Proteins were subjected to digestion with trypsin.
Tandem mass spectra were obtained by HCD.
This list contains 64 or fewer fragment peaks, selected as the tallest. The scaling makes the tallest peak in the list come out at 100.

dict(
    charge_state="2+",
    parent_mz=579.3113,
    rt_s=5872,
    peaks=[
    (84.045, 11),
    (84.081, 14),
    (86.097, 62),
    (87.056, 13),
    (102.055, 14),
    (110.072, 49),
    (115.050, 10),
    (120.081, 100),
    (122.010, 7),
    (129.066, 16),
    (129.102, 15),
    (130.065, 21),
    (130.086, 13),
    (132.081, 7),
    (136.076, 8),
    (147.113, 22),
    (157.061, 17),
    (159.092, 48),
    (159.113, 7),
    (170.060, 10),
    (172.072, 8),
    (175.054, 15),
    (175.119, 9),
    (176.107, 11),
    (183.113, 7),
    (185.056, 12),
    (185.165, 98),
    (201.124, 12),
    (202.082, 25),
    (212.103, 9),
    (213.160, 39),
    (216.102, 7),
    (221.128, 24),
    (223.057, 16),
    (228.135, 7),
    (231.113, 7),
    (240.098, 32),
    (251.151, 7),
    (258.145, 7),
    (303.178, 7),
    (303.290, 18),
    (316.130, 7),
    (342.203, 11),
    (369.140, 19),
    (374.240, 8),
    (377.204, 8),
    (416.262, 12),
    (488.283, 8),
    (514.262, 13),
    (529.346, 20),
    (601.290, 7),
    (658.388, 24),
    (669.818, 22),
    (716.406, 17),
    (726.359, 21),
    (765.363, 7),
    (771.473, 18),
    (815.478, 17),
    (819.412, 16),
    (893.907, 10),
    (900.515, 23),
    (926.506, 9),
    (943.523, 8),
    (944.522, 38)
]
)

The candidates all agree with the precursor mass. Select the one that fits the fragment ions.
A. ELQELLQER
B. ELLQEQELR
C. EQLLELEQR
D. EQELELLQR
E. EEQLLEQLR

D
The b and y ions that match come to 2 for A, 1 for B, 3 for C, 7 for D and 4 for E.

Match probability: 99%
Peak assignments: 84.045 = imm. E-H2O | 86.097 = imm. L/I | 102.055 = a1 | 175.119 = y1 | 240.098 = b2-H2O | 303.178 = y2 | 369.140 = b3-H2O | 416.262 = y3 | 529.346 = y4 | 658.388 = y5 | 771.473 = y6 | 900.515 = y7
Probably mixed in: LVEVNLNNIK, charge 2, m/z 578.34; its peaks: 147.113 = y1 | 213.160 = b2 | 342.203 = b3 | 374.240 = y3 | 488.283 = y4 | 943.523 = y8